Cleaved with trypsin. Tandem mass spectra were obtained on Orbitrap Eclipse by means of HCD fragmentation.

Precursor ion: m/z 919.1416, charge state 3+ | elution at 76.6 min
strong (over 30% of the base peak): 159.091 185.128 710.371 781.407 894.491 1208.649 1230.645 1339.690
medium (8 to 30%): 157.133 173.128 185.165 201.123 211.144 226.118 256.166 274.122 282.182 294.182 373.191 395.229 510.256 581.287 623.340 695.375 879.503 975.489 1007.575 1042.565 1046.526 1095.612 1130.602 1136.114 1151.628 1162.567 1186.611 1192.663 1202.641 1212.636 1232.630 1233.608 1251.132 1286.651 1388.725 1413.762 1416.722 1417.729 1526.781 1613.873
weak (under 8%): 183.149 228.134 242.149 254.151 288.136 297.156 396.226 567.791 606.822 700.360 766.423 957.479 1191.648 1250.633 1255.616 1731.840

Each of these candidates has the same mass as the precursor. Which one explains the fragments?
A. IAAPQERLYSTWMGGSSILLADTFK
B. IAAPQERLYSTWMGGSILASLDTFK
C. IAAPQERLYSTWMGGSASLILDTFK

IAAPQERLYSTWMGGSILASLDTFK (B). Matched ions (b and y): 16 for A, 19 for B and 16 for C.

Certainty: 99%
Matched peaks:
y2 +FK: 294.18
y3 +T: 395.23
y4 +D: 510.26
y5 +L: 623.34
y6 +S: 710.37
y7 +A: 781.41
y8 +L: 894.49
y9 +I: 1007.58
y11 +GS: 1151.63
y12 +G: 1208.65
y13 +M: 1339.69
y22^2+: 1250.63
b2 +IA: 185.13
b3 +A: 256.17
b7: 766.42
b8 +L: 879.50
b9 +Y: 1042.57
b11 +ST: 1230.65
b12 +W: 1416.72
b11-18: 1212.64
b11-18^2+: 606.82
a2: 157.13
a12: 1388.73
internal SI-28: 173.13
internal SI: 201.12
internal PQ: 226.12
internal TW: 288.14
internal APQ: 297.16
imm. W: 159.09
b12 isotope: 1417.73